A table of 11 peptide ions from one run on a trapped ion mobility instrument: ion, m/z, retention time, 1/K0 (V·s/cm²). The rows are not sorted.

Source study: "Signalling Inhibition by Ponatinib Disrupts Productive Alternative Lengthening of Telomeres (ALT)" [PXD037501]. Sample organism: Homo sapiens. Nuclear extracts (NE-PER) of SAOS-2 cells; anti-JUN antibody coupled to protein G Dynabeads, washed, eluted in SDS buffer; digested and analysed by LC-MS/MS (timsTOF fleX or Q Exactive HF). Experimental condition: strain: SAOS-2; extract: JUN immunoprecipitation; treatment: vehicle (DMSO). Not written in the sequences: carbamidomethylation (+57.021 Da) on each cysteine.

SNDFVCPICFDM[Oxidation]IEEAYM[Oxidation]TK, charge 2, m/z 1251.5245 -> 1/K0 1.223, RT 78.6 min
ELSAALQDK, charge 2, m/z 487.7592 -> 1/K0 0.802, RT 21.4 min
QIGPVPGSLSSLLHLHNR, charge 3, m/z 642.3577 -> 1/K0 0.928, RT 66.4 min
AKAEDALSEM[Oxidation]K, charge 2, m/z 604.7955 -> 1/K0 0.866, RT 11.5 min
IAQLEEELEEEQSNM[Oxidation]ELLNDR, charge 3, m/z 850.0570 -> 1/K0 0.909, RT 68.1 min
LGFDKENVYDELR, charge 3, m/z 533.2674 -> 1/K0 0.766, RT 49.2 min
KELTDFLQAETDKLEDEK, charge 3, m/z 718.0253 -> 1/K0 0.914, RT 62.8 min
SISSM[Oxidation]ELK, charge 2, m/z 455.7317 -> 1/K0 0.758, RT 14.4 min
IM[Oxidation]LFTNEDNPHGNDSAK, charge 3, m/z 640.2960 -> 1/K0 0.855, RT 28.8 min
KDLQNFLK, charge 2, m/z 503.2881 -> 1/K0 0.831, RT 26.9 min
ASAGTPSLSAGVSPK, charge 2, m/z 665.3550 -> 1/K0 0.931, RT 26.5 min